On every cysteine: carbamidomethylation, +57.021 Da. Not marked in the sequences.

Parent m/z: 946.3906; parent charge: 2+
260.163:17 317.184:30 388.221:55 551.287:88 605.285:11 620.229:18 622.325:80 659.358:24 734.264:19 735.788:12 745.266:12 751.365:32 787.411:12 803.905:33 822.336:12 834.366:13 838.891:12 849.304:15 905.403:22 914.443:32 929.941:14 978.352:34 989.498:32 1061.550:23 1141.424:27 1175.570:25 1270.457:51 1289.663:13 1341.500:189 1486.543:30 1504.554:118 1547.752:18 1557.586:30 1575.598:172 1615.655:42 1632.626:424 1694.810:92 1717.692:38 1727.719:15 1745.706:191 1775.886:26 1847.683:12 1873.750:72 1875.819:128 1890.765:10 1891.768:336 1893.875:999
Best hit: DCSEKNDEYEAYAGLQ (near certain)
Mods: only the fixed ones
Mass error: +4.7 ppm
Explained intensity: 54%
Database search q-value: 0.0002
Order taken from the database: D1-K5, N6-D7
Fragment annotation:
- y2, 260.163
- y3, 317.184
- y4, 388.221
- y5, 551.287
- y6-NH3, 605.285
- b5, 620.229
- y6, 622.325
- y7, 751.365
- b7, 849.304
- y8, 914.443
- b8, 978.352
- b9, 1141.424
- b10, 1270.457
- b11, 1341.500
- b12-H2O, 1486.543
- b12, 1504.554
- b13-H2O, 1557.586
- b13, 1575.598
- b14, 1632.626
- b15-H2O, 1727.719
- b15, 1745.706
- precursor, 1891.768

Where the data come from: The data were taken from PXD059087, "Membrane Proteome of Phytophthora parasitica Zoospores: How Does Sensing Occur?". The sample was taken from Phytophthora nicotianae. The study asks which membrane proteins of Phytophthora parasitica zoospores could mediate environmental sensing, and whether they are polarized between flagella and cell body. Flagella and cell bodies were separated by vortexing, enriched for membrane proteins, gel-fractionated into bands and analysed by label-free LC-MS/MS in four biological replicates per fraction. The sample: material: zoospore flagella membrane fraction; time: zoospore stage; medium: V8 liquid medium, then 2% water agar for 7 days, zoospores released in water; extract: membrane-enriched (Mem-PER), SDS-PAGE gel band in-gel tryptic digest. Proteolytic enzyme: trypsin. MS instrument: timsTOF Pro.